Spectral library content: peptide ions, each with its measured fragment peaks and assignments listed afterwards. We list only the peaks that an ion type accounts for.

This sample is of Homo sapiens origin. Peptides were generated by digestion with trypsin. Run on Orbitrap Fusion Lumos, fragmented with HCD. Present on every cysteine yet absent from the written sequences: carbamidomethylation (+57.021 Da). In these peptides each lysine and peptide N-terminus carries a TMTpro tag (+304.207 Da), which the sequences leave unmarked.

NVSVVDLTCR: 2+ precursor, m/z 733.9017
• 158.092|2 "y1-NH3"
• 175.119|16 "y1"
• 305.214|7 "intact tag"
• 318.123|13 "y2-NH3"
• 335.150|5 "y2"
• 391.262|3 "a1"
• 419.171|8 "y3-NH3"
• 419.258|20 "b1"
• 436.197|5 "y3"
• 490.331|6 "a2"
• 518.326|13 "b2"
• 531.271|2 "y4-H2O"
• 532.255|4 "y4-NH3"
• 549.281|100 "y4"
• 587.348|3 "b3-H2O"
• 605.358|12 "b3"
• 647.282|4 "y5-NH3"
• 664.308|8 "y5"
• 676.431|3 "a4"
• 686.416|4 "b4-H2O"
• 704.427|17 "b4"
• 724.897|7 "prec-H2O++"
• 725.390|8 "prec-NH3++"
• 763.376|6 "y6"
• 803.495|11 "b5"
• 862.445|5 "y7"
• 918.522|48 "b6"
• 949.476|24 "y8"
• 1003.610|2 "a7"
• 1031.606|8 "b7"
• 1048.545|15 "y9"
• 1114.643|3 "b8-H2O"
• 1132.654|4 "b8"
Certainty: 99%

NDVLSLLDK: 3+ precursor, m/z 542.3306
• 173.128|12 "internal-LS-CO"
• 183.112|9 "internal-LS-H2O"
• 199.180|5 "internal-LL-CO"
• 201.123|8 "internal-LS"
• 227.175|2 "internal-LL"
• 229.118|1 "internal-LD"
• 296.196|1 "internal-LSL-H2O"
• 305.214|5 "intact tag"
• 314.206|1 "internal-LSL"
• 340.219|1 "y3++"
• 419.258|5 "b1"
• 451.320|45 "y1"
• 534.284|81 "b2"
• 548.337|3 "y2-H2O"
• 566.347|100 "y2"
• 605.358|5 "a3"
• 633.353|77 "b3"
• 661.421|2 "y3-H2O"
• 679.431|46 "y3"
• 718.440|2 "a4"
• 746.437|25 "b4"
• 792.515|6 "y4"
• 805.474|3 "a5"
• 815.458|71 "b5-H2O"
• 833.469|35 "b5"
• 879.547|11 "y5"
• 918.559|1 "a6"
• 928.542|11 "b6-H2O"
• 946.554|7 "b6"
• 992.633|1 "y6"
Certainty: 99%

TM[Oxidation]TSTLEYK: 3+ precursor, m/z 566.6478
• 136.076|29 "imm Y"
• 187.144|14 "internal-TL-CO"
• 215.139|13 "internal-TL"
• 226.164|2 "y1++"
• 243.134|9 "internal-LE"
• 305.215|10 "intact tag"
• 307.696|5 "y2++"
• 344.181|2 "internal-TLE"
• 406.263|17 "b1"
• 451.321|100 "y1"
• 489.300|6 "b2-CH4SO"
• 535.288|2 "b2-H2O"
• 553.298|33 "b2"
• 590.348|8 "b3-CH4SO"
• 614.384|99 "y2"
• 626.351|5 "a3"
• 636.336|6 "b3-H2O"
• 654.346|45 "b3"
• 677.380|5 "b4-CH4SO"
• 713.382|2 "a4"
• 723.368|10 "b4-H2O"
• 725.416|15 "y3-H2O"
• 741.378|16 "b4"
• 743.427|51 "y3"
• 778.427|9 "b5-CH4SO"
• 814.431|5 "a5"
• 824.415|45 "b5-H2O"
• 842.425|36 "b5"
• 856.510|11 "y4"
• 891.510|2 "b6-CH4SO"
• 937.498|2 "b6-H2O"
• 955.509|6 "b6"
• 957.558|6 "y5"
• 1020.553|5 "b7-CH4SO"
• 1084.551|7 "b7"
Certainty: 99%